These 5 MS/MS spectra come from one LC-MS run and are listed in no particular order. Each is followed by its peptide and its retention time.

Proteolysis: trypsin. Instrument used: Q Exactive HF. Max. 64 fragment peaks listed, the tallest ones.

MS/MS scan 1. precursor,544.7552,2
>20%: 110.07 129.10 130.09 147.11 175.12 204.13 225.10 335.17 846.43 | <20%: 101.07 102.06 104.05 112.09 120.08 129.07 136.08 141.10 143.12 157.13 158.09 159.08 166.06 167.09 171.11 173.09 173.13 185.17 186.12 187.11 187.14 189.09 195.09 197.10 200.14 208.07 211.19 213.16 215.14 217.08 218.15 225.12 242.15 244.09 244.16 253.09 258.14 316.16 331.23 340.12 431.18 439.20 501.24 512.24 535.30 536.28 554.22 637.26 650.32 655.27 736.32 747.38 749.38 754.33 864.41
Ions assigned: 147.11 -> y(1) +K | 204.13 -> y(2) +G | 335.17 -> y(3) +M | 650.32 -> y(6) +DTV | 749.38 -> y(7) +V | 864.41 -> y(8) +D | 501.24 -> y(9)++ +H | 225.10 -> b(2) +SH | 340.12 -> b(3) +D | 439.20 -> b(4) +V | 554.22 -> b(5) +D | 655.27 -> b(6) +T | 754.33 -> b(7) +V | 129.10 -> y(1)-H2O | 130.09 -> y(1)-NH3 | 186.12 -> y(2)-H2O | 187.11 -> y(2)-NH3 | 637.26 -> b(6)-H2O | 736.32 -> b(7)-H2O | 197.10 -> a(2) | 189.09 -> internal DT-CO | 217.08 -> internal DT | 253.09 -> internal HD | 431.18 -> internal DVDT | 104.05 -> imm M | 110.07 -> imm H
Sequence: SHDVDTVMGK (confidence 99%)
Elution time: 22.6 minutes

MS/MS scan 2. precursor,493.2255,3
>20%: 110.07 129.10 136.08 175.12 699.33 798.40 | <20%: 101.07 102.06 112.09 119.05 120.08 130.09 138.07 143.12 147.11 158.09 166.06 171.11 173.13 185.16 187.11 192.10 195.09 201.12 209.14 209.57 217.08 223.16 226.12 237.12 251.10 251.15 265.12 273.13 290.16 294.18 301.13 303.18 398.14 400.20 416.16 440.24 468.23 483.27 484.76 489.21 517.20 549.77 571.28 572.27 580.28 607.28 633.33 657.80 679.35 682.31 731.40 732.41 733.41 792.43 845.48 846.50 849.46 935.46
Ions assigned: 175.12 -> y(1) +R | 303.18 -> y(2) +Q | 440.24 -> y(3) +H | 571.28 -> y(4) +M | 699.33 -> y(5) +Q | 798.40 -> y(6) +V | 935.46 -> y(7) +H | 468.23 -> y(7)++ | 549.77 -> y(8)++ +Y | 607.28 -> y(9)++ +D | 657.80 -> y(10)++ +T | 265.12 -> b(2) +YT | 158.09 -> y(1)-NH3 | 682.31 -> y(5)-NH3 | 237.12 -> a(2) | 217.08 -> internal TD | 273.13 -> internal YH-CO | 301.13 -> internal YH | 400.20 -> internal YHV | 416.16 -> internal DYH | 517.20 -> internal TDYH | 101.07 -> imm Q | 110.07 -> imm H | 112.09 -> imm R-NH3 | 136.08 -> imm Y
Sequence: YTDYHVQMHQR (confidence 99%)
Elution time: 22.9 minutes

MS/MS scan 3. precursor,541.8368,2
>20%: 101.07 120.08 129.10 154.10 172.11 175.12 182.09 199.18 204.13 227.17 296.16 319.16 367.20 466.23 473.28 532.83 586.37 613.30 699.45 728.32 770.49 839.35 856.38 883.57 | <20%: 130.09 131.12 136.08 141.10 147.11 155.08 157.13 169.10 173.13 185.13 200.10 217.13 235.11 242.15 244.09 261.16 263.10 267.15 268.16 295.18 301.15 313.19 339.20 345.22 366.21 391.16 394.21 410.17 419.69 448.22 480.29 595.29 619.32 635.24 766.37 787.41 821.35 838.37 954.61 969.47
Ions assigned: 175.12 -> y(1) +R | 345.22 -> y(3) +GL | 473.28 -> y(4) +Q | 586.37 -> y(5) +L | 699.45 -> y(6) +I | 770.49 -> y(7) +A | 883.57 -> y(8) +L | 954.61 -> y(9) +A | 200.10 -> b(2) +QA | 313.19 -> b(3) +L | 182.09 -> b(2)-H2O | 295.18 -> b(3)-H2O | 296.16 -> b(3)-NH3 | 366.21 -> b(4)-H2O | 367.20 -> b(4)-NH3 | 480.29 -> b(5)-NH3 | 101.07 -> a(1) | 172.11 -> a(2) | 532.83 -> precursor-H2O++
Sequence: QALAILQGLR (confidence 99%)
Elution time: 48.4 minutes

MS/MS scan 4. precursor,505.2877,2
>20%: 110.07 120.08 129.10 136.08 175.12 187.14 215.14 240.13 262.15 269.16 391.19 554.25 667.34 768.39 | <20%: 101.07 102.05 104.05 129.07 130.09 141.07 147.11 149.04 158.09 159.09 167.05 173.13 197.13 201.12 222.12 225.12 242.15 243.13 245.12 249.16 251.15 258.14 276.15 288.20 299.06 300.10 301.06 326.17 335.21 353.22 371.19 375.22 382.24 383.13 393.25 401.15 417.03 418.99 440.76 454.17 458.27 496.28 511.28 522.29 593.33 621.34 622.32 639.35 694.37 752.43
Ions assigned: 269.16 -> y(2) +HI | 382.24 -> y(3) +L | 511.28 -> y(4) +E | 639.35 -> y(5) +Q | 752.43 -> y(6) +L | 440.76 -> y(7)++ +K | 258.14 -> b(2) +EK | 251.15 -> y(2)-H2O | 621.34 -> y(5)-H2O | 622.32 -> y(5)-NH3 | 240.13 -> b(2)-H2O | 353.22 -> b(3)-H2O | 102.05 -> a(1) | 496.28 -> precursor-H2O++ | 371.19 -> internal LQE | 101.07 -> imm Q | 110.07 -> imm H
Sequence: EKLQELHI (confidence 99%)
Further peaks fit a co-eluting peptide: ELTLYESR (2+, m/z 505.76): 175.12 -> y(1) | 243.13 -> b(2) | 262.15 -> y(2) | 391.19 -> y(3) | 554.25 -> y(4) | 667.34 -> y(5) | 768.39 -> y(6)
Elution time: 35.1 minutes

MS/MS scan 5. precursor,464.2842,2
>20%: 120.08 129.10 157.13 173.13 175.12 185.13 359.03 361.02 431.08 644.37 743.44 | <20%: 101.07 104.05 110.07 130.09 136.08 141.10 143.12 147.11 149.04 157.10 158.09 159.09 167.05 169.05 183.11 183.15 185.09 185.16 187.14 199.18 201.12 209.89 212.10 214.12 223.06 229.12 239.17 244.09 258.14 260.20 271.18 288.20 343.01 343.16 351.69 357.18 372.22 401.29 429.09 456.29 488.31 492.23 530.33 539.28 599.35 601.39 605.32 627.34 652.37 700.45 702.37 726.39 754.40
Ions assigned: 175.12 -> y(1) +R | 288.20 -> y(2) +L | 401.29 -> y(3) +L | 530.33 -> y(4) +E | 644.37 -> y(5) +N | 743.44 -> y(6) +V | 372.22 -> y(6)++ | 185.13 -> b(2) +AL | 158.09 -> y(1)-NH3 | 271.18 -> y(2)-NH3 | 627.34 -> y(5)-NH3 | 157.13 -> a(2) | 214.12 -> internal VN | 244.09 -> internal NE | 343.16 -> internal VNE | 357.18 -> internal NEL
Sequence: ALVNELLR (confidence 99%)
Elution time: 44.3 minutes